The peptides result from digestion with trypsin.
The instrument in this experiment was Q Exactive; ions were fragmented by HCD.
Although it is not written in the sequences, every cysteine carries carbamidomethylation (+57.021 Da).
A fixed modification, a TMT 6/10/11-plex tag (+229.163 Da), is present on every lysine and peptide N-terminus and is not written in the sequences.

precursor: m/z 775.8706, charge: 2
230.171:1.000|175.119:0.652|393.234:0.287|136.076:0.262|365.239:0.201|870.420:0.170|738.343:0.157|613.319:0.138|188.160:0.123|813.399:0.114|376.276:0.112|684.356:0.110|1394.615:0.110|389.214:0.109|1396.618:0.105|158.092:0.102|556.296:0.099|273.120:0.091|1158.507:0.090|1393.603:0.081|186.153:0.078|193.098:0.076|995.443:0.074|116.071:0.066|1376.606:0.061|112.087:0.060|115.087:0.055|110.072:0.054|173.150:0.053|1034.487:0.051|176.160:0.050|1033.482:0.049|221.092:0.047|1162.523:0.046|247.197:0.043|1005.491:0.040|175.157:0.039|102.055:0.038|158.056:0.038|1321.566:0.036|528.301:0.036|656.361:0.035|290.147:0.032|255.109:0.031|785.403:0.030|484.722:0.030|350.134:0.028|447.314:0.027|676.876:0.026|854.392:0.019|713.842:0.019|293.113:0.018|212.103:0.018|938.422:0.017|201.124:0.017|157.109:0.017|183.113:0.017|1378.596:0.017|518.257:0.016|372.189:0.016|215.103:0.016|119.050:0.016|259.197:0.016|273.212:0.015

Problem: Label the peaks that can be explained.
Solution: [(102.055, "E immonium"), (112.087, "R-NH3 immonium"), (136.076, "Y immonium"), (157.109, "y1-H2O+"), (158.092, "y1-NH3+"), (175.119, "y1+"), (193.098, "internal YG-CO"), (215.103, "internal VD"), (221.092, "internal YG"), (230.171, "tag ion"), (273.120, "y2-NH3+"), (290.147, "y2+"), (293.113, "internal YE"), (350.134, "internal EGY"), (365.239, "a1+"), (372.189, "y3-NH3+"), (389.214, "y3+"), (393.234, "b1+"), (518.257, "y4+"), (528.301, "a2+"), (556.296, "b2+"), (613.319, "b3+"), (656.361, "a4+"), (684.356, "b4+"), (738.343, "y6+"), (785.403, "a5+"), (813.399, "b5+"), (870.420, "b6+"), (938.422, "y8+"), (995.443, "y9+"), (1005.491, "a7+"), (1033.482, "b7+"), (1034.487, "b7+ isotope"), (1158.507, "y10+"), (1162.523, "b8+")]

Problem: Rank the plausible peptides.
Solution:
1. YYGAEGYEVDR	0.99

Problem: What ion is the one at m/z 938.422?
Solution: m/z 938.422, ion y8+, the last 8 residues (AEGYEVDR), charge 1+.